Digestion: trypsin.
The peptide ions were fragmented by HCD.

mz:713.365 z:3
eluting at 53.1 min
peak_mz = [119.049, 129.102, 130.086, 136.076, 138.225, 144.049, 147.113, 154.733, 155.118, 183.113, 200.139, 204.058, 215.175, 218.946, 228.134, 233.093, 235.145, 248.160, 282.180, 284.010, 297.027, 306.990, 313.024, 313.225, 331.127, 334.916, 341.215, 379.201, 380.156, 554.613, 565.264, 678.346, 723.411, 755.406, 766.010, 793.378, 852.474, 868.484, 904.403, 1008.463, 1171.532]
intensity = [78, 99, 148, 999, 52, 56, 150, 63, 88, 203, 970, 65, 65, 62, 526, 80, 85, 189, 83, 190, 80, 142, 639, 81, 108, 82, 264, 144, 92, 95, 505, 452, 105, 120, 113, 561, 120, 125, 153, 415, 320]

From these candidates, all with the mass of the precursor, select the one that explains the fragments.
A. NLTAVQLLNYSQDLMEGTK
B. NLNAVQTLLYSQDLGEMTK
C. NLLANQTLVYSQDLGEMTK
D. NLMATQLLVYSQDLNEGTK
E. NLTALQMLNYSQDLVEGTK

NLLANQTLVYSQDLGEMTK, candidate C.

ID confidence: 0.99
Annotation: 147.113 -> y1 | 248.160 -> y2 | 379.201 -> y3 | 565.264 -> y5 | 678.346 -> y6 | 793.378 -> y7 | 1008.463 -> y9 | 1171.532 -> y10 | 228.134 -> b2 | 341.215 -> b3 | 755.406 -> b7 | 868.484 -> b8 | 129.102 -> y1-H2O | 130.086 -> y1-NH3 | 904.403 -> y8-NH3 | 200.139 -> a2 | 313.225 -> a3 | 331.127 -> int. SQD | 136.076 -> Imm-Y